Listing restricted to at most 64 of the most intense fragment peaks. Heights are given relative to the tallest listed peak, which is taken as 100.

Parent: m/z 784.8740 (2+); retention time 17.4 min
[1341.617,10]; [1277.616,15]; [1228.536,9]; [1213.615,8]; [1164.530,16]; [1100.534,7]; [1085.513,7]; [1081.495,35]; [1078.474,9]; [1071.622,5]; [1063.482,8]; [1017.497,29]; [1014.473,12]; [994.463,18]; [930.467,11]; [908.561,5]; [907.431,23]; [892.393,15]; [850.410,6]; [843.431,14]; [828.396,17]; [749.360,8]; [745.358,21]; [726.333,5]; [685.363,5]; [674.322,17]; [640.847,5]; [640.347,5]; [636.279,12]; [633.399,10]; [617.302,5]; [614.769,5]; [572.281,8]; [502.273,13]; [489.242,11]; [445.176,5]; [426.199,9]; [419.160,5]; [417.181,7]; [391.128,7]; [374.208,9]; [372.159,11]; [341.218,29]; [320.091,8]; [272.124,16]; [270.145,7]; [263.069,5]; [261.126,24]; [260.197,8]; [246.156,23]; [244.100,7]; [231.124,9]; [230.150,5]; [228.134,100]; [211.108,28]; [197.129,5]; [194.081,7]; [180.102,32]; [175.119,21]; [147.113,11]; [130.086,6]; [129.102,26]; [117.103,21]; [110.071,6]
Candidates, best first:
  VQLM[+15.9949]SSGTIM[+15.9949]NEAR (very high)
PTMs: oxidation on M4 and oxidation on M10; Chemical formula: C62H109N19O24S2; Explained intensity: 55%; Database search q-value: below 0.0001; Order not shown by the fragments: V1-Q2, N11-E12
Interpreted peaks:
175.119	y1
211.108	b2-NH3
228.134	b2
246.156	y2
261.126	internal LM[+15.9949]
341.218	b3
391.128	internal M[+15.9949]NE
489.242	y4
572.281	y5-CH4SO
614.769	y11(2+)
636.279	y5
685.363	y6-CH4SO
726.333	y13-H2O(2+)
749.360	y6
843.431	y8-CH4SO
850.410	y7
907.431	y8
930.467	y9-CH4SO
994.463	y9
1017.497	y10-CH4SO
1063.482	b10-NH3
1081.495	y10
1164.530	y11-CH4SO
1228.536	y11
1277.616	y12-CH4SO
1341.617	y12

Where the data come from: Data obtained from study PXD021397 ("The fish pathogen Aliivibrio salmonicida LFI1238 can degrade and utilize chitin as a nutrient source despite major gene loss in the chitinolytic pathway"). The material is from Aliivibrio salmonicida LFI1238. Experimental condition: strain: LFI1238; medium: minimal medium with 1% beta-chitin as sole carbon source; time: mid-exponential phase. Proteolytic enzyme: trypsin. Acquisition details: instrument Q Exactive, fragmentation HCD.